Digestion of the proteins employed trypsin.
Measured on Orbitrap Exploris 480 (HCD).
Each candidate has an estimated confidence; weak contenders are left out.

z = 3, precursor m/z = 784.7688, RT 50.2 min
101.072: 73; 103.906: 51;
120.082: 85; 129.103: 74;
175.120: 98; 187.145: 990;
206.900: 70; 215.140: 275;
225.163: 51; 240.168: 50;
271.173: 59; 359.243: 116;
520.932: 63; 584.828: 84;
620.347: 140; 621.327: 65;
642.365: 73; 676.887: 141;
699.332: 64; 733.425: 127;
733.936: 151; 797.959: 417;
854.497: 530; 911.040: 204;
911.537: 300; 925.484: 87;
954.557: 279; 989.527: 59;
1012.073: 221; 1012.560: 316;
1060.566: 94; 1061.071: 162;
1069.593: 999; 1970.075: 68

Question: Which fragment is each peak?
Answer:
m/z 175.120: y1
m/z 359.243: y3
m/z 642.365: y6
m/z 584.828: y11(2+)
m/z 620.347: y12(2+)
m/z 676.887: y13(2+)
m/z 733.425: y14(2+)
m/z 797.959: y15(2+)
m/z 854.497: y16(2+)
m/z 911.040: y17(2+)
m/z 954.557: y18(2+)
m/z 1012.073: y19(2+)
m/z 1069.593: y20(2+)
m/z 215.140: b2
m/z 1060.566: y20-H2O(2+)
m/z 1061.071: y20-NH3(2+)
m/z 187.145: a2
m/z 911.537: y17(2+) 13C

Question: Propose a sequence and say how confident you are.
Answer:
1. TLDDSLLELLAAGRIEPADALR | 0.99

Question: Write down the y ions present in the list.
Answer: y1, y3, y6, y11, y12, y13, y14, y15, y16, y17, y18, y19 and y20.